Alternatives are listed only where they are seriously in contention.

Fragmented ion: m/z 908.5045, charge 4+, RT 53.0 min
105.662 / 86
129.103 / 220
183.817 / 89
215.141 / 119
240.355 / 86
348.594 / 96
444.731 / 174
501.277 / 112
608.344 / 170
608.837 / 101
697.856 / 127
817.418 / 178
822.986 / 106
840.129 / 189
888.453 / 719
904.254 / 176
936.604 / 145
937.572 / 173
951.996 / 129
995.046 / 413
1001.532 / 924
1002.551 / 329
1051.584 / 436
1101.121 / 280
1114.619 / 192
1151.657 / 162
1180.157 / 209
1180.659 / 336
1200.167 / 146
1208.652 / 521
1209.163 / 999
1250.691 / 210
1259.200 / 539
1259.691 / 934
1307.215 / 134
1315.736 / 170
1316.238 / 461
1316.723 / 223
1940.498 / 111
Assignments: 995.046 -> y18++, 1051.584 -> y19++, 1101.121 -> y20++, 1151.657 -> y21++, 1180.157 -> y22++, 1208.652 -> y23++, 1259.200 -> y24++, 1315.736 -> y25++, 817.418 -> b7, 888.453 -> b8, 444.731 -> b8++, 1001.532 -> b9, 501.277 -> b9++, 1114.619 -> b10, 608.344 -> b11++, 1200.167 -> b23++, 1250.691 -> y24-NH3++, 1307.215 -> y25-NH3++, 904.254 -> p-NH3++++, 215.141 -> internal LT, 1180.659 -> y22++ isotope, 1209.163 -> y23++ isotope, 1259.691 -> y24++ isotope, 1316.238 -> y25++ isotope
Best hit: KAM[Oxidation]LEDIAILTGGTVISEELGLKLDKATIDMLGR
Assignment confidence: strong
Could also be: n/a
Modified residues: oxidation on M3
Chemical formula: C158H276N40O52S2
Calculated monoisotopic mass: 3629.9624 Da
Error: +7.3 ppm
Matched intensity: 80%
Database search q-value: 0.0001
From protein: Chaperonin GroEL (groEL, A0A1M6E6S5)

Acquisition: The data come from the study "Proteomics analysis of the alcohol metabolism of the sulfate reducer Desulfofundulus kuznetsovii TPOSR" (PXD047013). Organism(s): Desulfofundulus sp. TPOSR. Enzyme: trypsin. MS/MS on Orbitrap Exploris 480, fragmentation by HCD.